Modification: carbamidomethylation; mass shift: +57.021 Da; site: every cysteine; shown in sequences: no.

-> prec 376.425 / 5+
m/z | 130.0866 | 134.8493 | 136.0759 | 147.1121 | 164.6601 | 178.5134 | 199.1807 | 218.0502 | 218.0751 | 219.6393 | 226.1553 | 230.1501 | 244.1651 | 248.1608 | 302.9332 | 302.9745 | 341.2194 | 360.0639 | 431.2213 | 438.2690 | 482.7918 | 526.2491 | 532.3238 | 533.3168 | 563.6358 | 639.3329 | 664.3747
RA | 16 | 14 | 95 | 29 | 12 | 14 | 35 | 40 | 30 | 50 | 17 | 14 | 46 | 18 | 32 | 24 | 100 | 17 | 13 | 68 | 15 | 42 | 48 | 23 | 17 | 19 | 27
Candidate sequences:
1) TKGRPKAPQVYTIPPPK (very high)
PTMs: none
Monoisotopic mass: 1877.0887 Da
Matched intensity: 60%
Bond coverage: 8 of 16
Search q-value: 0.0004
Precursor neutral mass: 1877.089 Da
Annotation: 147.1121 (y1) | 244.1651 (y2) | 341.2194 (y3) | 438.2690 (y4) | 219.6393 (y4(2+)) | 230.1501 (b2) | 482.7918 (b9(2+)) | 532.3238 (b10(2+)) | 664.3747 (b12(2+)) | 130.0866 (y1-NH3) | 226.1553 (y2-H2O) | 136.0759 (imm. Y)

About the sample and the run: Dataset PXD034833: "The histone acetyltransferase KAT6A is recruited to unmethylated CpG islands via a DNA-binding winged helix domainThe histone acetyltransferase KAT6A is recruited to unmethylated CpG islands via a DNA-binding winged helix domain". Sample origin: Homo sapiens. Experimental condition: strain: HEK293; material: cells; extract: FLAG immunoprecipitation. Cleaved with trypsin. MS instrument: Q Exactive HF | fragmentation: HCD.